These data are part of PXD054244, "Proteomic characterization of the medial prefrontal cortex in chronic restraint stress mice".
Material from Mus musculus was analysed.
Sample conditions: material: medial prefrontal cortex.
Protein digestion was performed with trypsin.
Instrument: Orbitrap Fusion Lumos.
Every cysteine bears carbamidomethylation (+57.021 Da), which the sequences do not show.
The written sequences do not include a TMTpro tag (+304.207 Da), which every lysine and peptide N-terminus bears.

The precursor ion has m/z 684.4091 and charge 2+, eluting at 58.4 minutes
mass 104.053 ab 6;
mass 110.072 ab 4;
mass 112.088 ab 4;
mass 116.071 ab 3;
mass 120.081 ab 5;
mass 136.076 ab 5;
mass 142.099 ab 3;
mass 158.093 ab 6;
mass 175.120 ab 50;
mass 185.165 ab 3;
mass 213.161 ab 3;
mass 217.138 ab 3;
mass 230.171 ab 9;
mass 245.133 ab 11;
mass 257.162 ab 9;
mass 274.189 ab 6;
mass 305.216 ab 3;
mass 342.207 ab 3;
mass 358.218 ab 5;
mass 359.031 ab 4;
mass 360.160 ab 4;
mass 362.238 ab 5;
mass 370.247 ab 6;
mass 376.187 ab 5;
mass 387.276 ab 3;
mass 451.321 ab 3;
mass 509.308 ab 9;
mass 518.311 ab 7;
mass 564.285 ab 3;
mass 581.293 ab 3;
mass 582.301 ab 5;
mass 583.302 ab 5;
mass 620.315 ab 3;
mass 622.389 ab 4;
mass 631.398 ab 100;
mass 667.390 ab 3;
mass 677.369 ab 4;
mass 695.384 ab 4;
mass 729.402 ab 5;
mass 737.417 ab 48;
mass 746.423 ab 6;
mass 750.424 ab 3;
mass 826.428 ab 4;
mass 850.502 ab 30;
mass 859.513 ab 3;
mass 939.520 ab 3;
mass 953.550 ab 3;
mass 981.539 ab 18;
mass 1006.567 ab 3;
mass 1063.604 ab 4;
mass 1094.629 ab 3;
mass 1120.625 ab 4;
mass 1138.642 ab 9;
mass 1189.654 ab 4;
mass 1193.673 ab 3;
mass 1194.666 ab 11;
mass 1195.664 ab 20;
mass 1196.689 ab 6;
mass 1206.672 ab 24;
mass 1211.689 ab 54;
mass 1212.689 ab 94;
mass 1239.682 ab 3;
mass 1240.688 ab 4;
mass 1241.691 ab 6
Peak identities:
mz,ion
104.05,M immonium
112.09,R-NH3 immonium
120.08,F immonium
158.09,y1-NH3+
175.12,y1+
185.17,int LV-CO
213.16,int LV
217.14,int LM-CO
245.13,int LM
257.16,y2-NH3+
274.19,y2+
305.22,whole tag
358.22,int LML
360.16,int DLM
362.24,b1+
370.25,y3-NH3+
376.19,int FLD
387.28,y3+
509.31,b2+
518.31,y4+
622.39,b3+
631.40,y5+
729.40,y6-NH3+
737.42,b4+
746.42,y6+
850.50,b5+
859.51,y7+
953.55,a6+
981.54,b6+
1006.57,y8+
1094.63,b7+
1193.67,b8+
Top candidate: GFLDLMLVR (99%)
Chemical formula: C57[13C]7H107N13[15N]2O15S
Share of listed intensity explained: 54%
Bonds covered: 8 of 8